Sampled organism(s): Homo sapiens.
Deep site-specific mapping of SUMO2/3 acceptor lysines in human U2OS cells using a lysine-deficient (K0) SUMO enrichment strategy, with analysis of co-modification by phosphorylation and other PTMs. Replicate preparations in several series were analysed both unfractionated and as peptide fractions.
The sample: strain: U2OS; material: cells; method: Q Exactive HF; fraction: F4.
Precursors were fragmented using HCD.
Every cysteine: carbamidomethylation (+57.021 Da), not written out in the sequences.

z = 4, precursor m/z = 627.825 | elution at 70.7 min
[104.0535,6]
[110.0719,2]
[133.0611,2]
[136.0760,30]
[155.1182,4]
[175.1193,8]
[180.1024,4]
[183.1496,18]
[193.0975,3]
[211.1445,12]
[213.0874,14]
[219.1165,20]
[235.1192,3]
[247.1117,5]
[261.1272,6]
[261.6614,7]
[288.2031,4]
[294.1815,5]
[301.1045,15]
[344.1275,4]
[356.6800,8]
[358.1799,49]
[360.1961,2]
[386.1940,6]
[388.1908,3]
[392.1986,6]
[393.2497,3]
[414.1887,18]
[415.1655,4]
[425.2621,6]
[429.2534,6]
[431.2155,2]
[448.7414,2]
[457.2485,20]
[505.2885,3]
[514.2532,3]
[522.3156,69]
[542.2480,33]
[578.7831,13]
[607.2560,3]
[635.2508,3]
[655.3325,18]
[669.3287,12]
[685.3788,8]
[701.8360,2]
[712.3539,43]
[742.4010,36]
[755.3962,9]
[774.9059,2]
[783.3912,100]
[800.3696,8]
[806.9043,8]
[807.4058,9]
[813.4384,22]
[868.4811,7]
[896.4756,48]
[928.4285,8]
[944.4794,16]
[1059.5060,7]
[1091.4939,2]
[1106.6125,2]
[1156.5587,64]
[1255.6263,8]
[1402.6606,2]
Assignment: [Acetyl]-HHLQLGALPLMVPDMAGYPHIR [very likely]
PTMs: acetylation on the N-terminus | Molecular formula: C114H178N32O28S2 | Monoisotopic mass: 2507.2930 Da | Intensity explained: 37% | Bond coverage: 12 of 21 | Protein match: E3 ubiquitin-protein ligase Arkadia (RNF111, Q6ZNA4) | Position in protein: 840-861 | Species: Homo sapiens | Order taken from the database: H1-P9, L10-M11
Matched peaks: 104.05 [M immonium], 110.07 [H immonium], 136.08 [Y immonium], 175.12 [y1], 261.66 [y4(2+)], 288.20 [y2], 344.13 [int. PDM], 386.19 [y10(3+)], 415.17 [int. PDMA], 425.26 [y3], 505.29 [b9(2+)], 522.32 [y4], 578.78 [y10(2+)], 635.25 [int. PDMAGY], 685.38 [y5], 742.40 [y6], 813.44 [y7], 944.48 [y8], 1059.51 [y9], 1156.56 [y10], 1255.63 [y11]